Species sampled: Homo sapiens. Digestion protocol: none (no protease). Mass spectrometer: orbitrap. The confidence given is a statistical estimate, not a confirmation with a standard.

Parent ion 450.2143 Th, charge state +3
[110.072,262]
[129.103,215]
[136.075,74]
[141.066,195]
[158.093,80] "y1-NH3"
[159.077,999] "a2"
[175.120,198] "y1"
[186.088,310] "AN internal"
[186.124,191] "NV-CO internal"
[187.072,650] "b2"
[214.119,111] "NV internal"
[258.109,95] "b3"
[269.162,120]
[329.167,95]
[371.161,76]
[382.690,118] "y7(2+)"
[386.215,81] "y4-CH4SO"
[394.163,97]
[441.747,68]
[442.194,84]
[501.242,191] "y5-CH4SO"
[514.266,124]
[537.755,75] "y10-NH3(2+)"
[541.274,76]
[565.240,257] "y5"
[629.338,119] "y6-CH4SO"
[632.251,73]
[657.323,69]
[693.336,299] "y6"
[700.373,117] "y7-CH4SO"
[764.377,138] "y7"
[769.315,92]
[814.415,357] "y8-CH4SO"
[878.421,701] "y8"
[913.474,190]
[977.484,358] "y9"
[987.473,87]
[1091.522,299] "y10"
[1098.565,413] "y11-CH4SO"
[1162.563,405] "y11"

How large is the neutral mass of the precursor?
The calculation (m/z − 1.00728) × 3 returns 1347.621 Da.

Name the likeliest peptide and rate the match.
DAANVNAKDM[+15.9949]AGR
Probability correct: 99%

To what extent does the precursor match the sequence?
The deviation from the calculated m/z of 450.2140 is +0.7 ppm.

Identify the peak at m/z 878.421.
The ion y8 accounts for m/z 878.421: the last 8 residues (NAKDMAGR), charge 1+.

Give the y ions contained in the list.
y1, y5, y6, y7, y8, y9, y10 and y11.